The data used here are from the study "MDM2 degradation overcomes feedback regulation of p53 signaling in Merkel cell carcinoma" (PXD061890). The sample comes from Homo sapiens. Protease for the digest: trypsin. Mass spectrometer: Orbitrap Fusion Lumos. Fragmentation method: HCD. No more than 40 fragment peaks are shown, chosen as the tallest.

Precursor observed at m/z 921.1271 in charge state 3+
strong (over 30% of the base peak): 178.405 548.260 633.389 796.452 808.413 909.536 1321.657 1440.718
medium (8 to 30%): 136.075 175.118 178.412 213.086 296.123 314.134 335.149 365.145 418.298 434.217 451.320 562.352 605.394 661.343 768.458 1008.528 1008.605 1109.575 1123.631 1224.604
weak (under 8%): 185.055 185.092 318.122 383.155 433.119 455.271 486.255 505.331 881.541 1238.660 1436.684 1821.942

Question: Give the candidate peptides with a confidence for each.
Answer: [TMTpro]-LSGAYLVDDSDPDTSLFINVC[Carbamidomethyl]R
ID confidence: confident
Alternatives: none close

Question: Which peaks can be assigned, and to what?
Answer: 175.118 y(1), 335.149 y(2), 434.217 y(3), 548.260 y(4), 661.343 y(5), 808.413 y(6), 1008.528 y(8), 1109.575 y(9), 1224.604 y(10), 1321.657 y(11), 1436.684 y(12), 418.298 b(1), 505.331 b(2), 562.352 b(3), 633.389 b(4), 796.452 b(5), 909.536 b(6), 1008.605 b(7), 1123.631 b(8), 1238.660 b(9), 1440.718 b(11), 318.122 y(2)-17, 605.394 a(4), 768.458 a(5), 881.541 a(6), 185.092 internal DP-28, 213.086 internal DP, 296.123 internal PDT-18, 314.134 internal PDT, 433.119 internal DDSD, 136.075 immonium Y

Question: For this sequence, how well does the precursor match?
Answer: Error -0.2 ppm vs. calculated m/z 921.1273.

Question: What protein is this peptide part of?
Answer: Cation-independent mannose-6-phosphate receptor (IGF2R, P11717), residues 192 to 213.